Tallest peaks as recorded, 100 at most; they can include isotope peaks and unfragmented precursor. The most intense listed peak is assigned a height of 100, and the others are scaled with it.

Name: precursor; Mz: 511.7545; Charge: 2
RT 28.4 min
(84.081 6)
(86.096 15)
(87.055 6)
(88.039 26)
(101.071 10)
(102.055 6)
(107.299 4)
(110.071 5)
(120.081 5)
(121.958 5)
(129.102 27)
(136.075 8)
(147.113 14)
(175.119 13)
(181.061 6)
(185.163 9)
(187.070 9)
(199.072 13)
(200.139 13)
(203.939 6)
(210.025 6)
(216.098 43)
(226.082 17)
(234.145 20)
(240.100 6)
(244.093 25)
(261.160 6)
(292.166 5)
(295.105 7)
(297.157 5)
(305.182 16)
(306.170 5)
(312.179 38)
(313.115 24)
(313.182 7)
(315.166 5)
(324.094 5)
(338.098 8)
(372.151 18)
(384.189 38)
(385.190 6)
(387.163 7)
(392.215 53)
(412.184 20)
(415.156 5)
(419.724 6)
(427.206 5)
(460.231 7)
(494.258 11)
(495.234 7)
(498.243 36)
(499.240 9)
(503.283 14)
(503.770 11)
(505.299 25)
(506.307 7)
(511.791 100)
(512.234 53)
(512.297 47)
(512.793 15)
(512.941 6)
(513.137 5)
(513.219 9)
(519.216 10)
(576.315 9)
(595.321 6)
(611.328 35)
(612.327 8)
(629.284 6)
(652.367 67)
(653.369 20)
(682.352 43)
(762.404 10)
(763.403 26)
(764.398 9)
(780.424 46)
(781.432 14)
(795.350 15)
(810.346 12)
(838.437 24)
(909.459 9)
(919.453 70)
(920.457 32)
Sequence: [Gln->pyro-Glu]-QSNVIADHR - 99%
Modifications: cyclisation to pyroglutamate on the N-terminus; Theoretical neutral mass: 1021.4941 Da; Precursor error: +0.3 ppm; Cleavages seen: 7 of 8; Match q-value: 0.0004; From protein: YLP motif-containing protein 1 (YLPM1, P49750); Neutral mass: 1021.494 Da; Order not shown by the fragments: Q1-S2
Ion assignments: 86.096: imm L/I; 87.055: imm N; 88.039: imm D; 101.071: imm Q; 110.071: imm H; 175.119: y(1); 181.061: b(2)-H2O; 199.072: b(2); 295.105: b(3)-H2O; 306.170: y(5)++; 312.179: y(2); 313.115: b(3); 313.182: y(2) isotope; 384.189: a(4); 385.190: a(4) isotope; 412.184: b(4); 427.206: y(3); 498.243: y(4); 611.328: y(5); 612.327: y(5) isotope

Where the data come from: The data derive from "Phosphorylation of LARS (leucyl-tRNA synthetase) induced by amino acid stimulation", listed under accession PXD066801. The sample derives from Homo sapiens. Digestion was done with trypsin. Measurements were performed with Orbitrap Eclipse as the instrument.